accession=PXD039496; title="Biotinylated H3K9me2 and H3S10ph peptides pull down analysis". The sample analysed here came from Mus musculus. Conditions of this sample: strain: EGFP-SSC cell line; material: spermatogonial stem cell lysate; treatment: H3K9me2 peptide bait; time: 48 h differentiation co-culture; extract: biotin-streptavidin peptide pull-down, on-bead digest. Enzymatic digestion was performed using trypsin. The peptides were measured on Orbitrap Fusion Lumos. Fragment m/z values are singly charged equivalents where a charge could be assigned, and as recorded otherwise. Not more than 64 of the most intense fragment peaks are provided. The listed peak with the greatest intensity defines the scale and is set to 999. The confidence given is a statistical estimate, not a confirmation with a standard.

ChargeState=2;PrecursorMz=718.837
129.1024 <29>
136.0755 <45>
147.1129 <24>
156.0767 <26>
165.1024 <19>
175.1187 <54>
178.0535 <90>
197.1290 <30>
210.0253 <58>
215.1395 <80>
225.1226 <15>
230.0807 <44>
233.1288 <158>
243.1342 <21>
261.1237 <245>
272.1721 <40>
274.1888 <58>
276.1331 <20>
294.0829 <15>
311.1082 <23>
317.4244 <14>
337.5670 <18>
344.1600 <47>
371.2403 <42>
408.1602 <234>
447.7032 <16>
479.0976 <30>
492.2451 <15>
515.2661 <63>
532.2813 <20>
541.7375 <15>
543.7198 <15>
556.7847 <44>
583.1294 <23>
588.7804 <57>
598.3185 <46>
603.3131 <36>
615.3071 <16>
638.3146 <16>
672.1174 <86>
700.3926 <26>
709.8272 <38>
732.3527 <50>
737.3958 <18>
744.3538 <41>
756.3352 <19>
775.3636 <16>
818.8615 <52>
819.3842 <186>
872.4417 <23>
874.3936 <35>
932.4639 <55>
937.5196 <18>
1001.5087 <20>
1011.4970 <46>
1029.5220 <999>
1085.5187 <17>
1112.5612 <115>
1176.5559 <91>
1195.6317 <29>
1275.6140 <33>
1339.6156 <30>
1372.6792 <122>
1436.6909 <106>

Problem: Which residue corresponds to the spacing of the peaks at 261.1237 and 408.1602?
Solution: With a residue mass of 147.0354, methionine (M) with oxidation matches the gap of 147.0365.

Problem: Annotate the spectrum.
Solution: y1 +R (175.1187); y2 +V (274.1888); y4 +EE (532.2813); y5 +A (603.3131); y6 +E (732.3527); y7 +S (819.3842); y8 +L (932.4639); y9 +P (1029.5220); y9²⁺ (515.2661); y10 +M(ox) (1176.5559); y10²⁺ (588.7804); y11 +Y (1339.6156); b2 +PY (261.1237); b3 +M(ox) (408.1602); y9-H2O (1011.4970); y10-CH4SO (1112.5612); y10-CH4SO²⁺ (556.7847); y11-CH4SO (1275.6140); b3-CH4SO (344.1600); a2 (233.1288); p-H2O²⁺ (709.8272); int YM(ox) (311.1082); imm Y (136.0755)

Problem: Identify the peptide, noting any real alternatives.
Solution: PYM(ox)PLSEAEEVR
Assignment confidence: high, 99%

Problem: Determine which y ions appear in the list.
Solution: y1, y2, y4, y5, y6, y7, y8, y9, y10 and y11.